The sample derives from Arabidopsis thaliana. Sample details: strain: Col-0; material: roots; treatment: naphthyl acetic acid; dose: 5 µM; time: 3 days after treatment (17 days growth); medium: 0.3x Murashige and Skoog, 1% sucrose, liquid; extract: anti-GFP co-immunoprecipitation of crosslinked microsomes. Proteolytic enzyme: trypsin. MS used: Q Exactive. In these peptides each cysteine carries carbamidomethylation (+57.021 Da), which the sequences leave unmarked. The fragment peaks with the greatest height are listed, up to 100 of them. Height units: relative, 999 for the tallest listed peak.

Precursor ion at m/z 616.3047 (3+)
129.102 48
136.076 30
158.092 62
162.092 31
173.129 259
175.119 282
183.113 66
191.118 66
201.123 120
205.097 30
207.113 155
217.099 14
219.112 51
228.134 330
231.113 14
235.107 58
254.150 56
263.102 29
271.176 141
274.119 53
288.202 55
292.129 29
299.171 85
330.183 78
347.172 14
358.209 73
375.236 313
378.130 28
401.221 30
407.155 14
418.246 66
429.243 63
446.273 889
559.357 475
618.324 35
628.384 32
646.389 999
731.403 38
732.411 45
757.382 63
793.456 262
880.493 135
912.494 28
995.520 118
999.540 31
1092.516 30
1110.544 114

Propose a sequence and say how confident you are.
AGVAFGSFDDSFSLASLR, secure, 99%

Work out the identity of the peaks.
158.09,y1-NH3
173.13,int(SL-CO)
175.12,y1
183.11,int(SL-H2O)
191.12,int(AF-CO)
201.12,int(SL)
205.10,int(FG)
207.11,int(SF-CO)
217.10,int(SF-H2O)
219.11,int(AF)
228.13,b3
235.11,int(SF)
263.10,int(FD)
271.18,y2-NH3
274.12,int(FGS-H2O)
288.20,y2
292.13,int(FGS)
299.17,b4
358.21,y3-NH3
375.24,y3
378.13,int(FDD)
407.16,int(GSFD)
429.24,y4-NH3
446.27,y4
559.36,y5
628.38,y6-H2O
646.39,y6
793.46,y7
880.49,y8
995.52,y9
1110.54,y10

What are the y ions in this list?
y1, y2, y3, y4, y5, y6, y7, y8, y9 and y10.

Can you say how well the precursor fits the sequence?
The computed m/z is 616.3039; the error is therefore +1.4 ppm.

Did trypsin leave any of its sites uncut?
The peptide contains none.